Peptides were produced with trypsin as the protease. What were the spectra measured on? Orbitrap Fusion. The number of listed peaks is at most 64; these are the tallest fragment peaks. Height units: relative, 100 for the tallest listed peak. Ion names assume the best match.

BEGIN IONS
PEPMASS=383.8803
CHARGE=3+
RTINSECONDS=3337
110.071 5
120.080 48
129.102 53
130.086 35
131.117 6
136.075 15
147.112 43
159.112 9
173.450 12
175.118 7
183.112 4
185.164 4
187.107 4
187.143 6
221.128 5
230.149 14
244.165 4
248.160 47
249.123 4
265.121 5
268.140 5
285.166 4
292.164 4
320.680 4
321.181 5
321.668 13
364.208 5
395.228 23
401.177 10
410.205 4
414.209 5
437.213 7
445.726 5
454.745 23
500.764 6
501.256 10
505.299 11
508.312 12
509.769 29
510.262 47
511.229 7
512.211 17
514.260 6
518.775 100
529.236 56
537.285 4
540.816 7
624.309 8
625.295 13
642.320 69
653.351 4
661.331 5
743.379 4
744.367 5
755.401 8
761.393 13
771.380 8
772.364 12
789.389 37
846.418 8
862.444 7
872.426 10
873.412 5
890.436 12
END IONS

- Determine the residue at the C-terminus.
  Lysine, K.

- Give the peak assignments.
  518.78 (y8++) | 642.32 (b5) | 529.24 (QRED internal) | 129.10 (y1-H2O) | 120.08 (imm(F)) | 248.16 (y2) | 510.26 (b4-NH3) | 147.11 (y1) | 130.09 (y1-NH3) | 509.77 (y8-H2O++) | 454.75 (y7++) | 395.23 (y3) | 230.15 (y2-H2O) | 625.30 (b5-NH3) | 508.31 (y4) | 401.18 (RED internal) | 755.40 (b6) | 624.31 (b5-H2O) | 514.26 (REDI internal) | 414.21 (QRE internal) | 221.13 (FT-CO internal) | 285.17 (QR internal) | 249.12 (FT internal)

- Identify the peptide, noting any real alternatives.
  IQREDIFTK
Reliability: very high

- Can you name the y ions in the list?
  y1, y2, y3, y4, y7 and y8.

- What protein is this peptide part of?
  UPF0237 protein ABID13_004957 (ABID13_004957, A0A3E2VI01, Enterocloster citroniae), residues 78 to 86; the same sequence is also encoded elsewhere (other genes: 1).

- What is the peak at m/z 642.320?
  Peak at m/z 642.320, assigned b5: the first 5 residues (IQRED), charge 1+.

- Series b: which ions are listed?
  b5 and b6.